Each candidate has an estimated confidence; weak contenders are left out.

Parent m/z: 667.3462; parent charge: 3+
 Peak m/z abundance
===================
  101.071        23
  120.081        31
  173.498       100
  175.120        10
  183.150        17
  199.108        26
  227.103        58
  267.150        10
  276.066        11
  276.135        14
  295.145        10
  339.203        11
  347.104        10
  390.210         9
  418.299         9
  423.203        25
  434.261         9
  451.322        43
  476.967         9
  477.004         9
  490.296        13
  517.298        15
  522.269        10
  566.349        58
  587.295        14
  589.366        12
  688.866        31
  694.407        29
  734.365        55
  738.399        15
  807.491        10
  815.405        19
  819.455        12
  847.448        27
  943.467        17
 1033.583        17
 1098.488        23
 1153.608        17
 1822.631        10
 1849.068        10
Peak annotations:
451.322	y1 +K[TMTpro]
566.349	y2 +D
694.407	y3 +Q
807.491	y4 +L
1033.583	y6 +PE
517.298	y6^2
295.145	b2 +FF
423.203	b3 +Q
522.269	b4 +V
267.150	a2
347.104	AC[Carbamidomethyl]D internal
101.071	imm. Q
120.081	imm. F
Candidate sequences:
- FFQVAC[Carbamidomethyl]DVPELQDK[TMTpro] (confidence 0.99)
Mods: carbamidomethylation on C6 and a TMTpro tag on K14
Monoisotopic mass: 1999.0046 Da
Precursor error: +6.1 ppm
Bonds covered: 8 of 13
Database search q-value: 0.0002
Species: Mus musculus
Precursor neutral mass: 1999.017 Da

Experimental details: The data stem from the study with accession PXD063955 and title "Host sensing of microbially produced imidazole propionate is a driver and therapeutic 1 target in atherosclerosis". This one is from Mus musculus. Peptides were produced with trypsin as the protease. These are HCD spectra acquired on Orbitrap Fusion.